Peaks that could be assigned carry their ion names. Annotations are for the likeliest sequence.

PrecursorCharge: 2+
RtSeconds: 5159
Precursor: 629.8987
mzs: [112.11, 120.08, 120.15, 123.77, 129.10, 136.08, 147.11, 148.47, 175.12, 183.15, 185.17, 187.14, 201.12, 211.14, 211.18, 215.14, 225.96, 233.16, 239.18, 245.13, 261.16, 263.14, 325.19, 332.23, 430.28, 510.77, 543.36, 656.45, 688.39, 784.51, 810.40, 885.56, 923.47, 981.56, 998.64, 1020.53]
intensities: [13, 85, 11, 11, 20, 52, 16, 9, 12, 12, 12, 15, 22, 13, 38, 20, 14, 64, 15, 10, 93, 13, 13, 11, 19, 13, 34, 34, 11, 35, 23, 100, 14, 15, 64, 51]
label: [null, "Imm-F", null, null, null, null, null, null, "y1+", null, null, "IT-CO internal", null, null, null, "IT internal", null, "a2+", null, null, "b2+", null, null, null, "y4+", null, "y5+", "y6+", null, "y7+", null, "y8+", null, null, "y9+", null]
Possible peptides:
1. FLITQILAALR (0.99)
Elemental formula: C60H103N15O14
Error: +1.6 ppm
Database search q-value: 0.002
Precursor neutral mass: 1257.783 Da

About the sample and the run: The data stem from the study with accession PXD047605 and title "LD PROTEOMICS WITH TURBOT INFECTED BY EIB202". The specimen is from Scophthalmus maximus. Recorded for this sample: material: liver lipid droplets; time: 48 hours post-injection; treatment: PBS injection (control). The sample was digested using trypsin. Fragment spectra were generated by HCD and measured on Q Exactive HF.